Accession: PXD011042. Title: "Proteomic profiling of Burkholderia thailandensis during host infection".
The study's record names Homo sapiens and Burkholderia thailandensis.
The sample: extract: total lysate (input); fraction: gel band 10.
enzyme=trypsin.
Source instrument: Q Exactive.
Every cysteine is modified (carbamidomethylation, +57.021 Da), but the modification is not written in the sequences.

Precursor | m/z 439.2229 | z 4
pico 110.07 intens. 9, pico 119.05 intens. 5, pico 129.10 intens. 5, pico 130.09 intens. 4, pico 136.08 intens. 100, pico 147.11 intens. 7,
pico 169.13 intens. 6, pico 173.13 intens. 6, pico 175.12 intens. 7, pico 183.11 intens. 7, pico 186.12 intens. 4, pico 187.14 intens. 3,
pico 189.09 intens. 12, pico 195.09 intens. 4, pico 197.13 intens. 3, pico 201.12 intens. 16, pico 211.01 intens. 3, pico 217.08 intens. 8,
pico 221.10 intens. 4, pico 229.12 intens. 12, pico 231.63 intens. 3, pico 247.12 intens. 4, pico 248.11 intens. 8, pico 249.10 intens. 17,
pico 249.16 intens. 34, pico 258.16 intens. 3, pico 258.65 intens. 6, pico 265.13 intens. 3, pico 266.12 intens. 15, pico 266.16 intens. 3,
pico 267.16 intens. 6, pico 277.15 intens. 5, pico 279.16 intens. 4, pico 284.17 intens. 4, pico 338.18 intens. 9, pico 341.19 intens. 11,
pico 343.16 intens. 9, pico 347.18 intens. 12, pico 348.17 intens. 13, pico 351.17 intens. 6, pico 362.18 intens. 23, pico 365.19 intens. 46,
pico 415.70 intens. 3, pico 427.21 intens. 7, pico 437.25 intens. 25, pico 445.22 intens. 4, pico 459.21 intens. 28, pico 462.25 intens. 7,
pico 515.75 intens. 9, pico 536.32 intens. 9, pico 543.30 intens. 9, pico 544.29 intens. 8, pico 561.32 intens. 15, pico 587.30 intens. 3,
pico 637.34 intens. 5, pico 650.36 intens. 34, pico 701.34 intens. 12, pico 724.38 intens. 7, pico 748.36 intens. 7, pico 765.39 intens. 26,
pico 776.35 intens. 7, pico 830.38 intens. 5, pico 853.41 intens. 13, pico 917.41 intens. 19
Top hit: QHVPVYISENM[Oxidation]VGHK
Chance of being right: 0.99
Modifications: oxidation on M11 | Theoretical neutral mass: 1752.8617 Da | Explained intensity: 71% | Source protein: Small ribosomal subunit protein uS19 (rpsS, Q2SU31) | Position in protein: 56-70 | Protein's organism: Burkholderia thailandensis
Peak annotations:
immonium Y 136.08
b3 365.19
internal YI-CO 249.16
y8 2+ 459.21
y8 917.41
b2-NH3 249.10
internal IS 201.12
b2 266.12
b5 561.32
b3-NH3 348.17
y8-CH4SO 853.41
b3-H2O 347.18
y6 701.34
internal SE-CO 189.09
y3 341.19
y9 2+ 515.75
b5-H2O 543.30
immonium H 110.07
internal SE 217.08
b2-H2O 248.11
b5-NH3 544.29
b6 724.38
y8-CH4SO 2+ 427.21
internal IS-H2O 183.11
y1 147.11
b4 462.25
internal VP-CO 169.13
y6 2+ 351.17
internal IS-CO 173.13
y6-CH4SO 637.34
internal YI 277.15
y1-H2O 129.10
y7 830.38
internal GH 195.09
b4-NH3 445.22
y1-NH3 130.09
y2 284.17
b4 2+ 231.63
y7 2+ 415.70
y5 587.30
internal VP 197.13
y2-H2O 266.16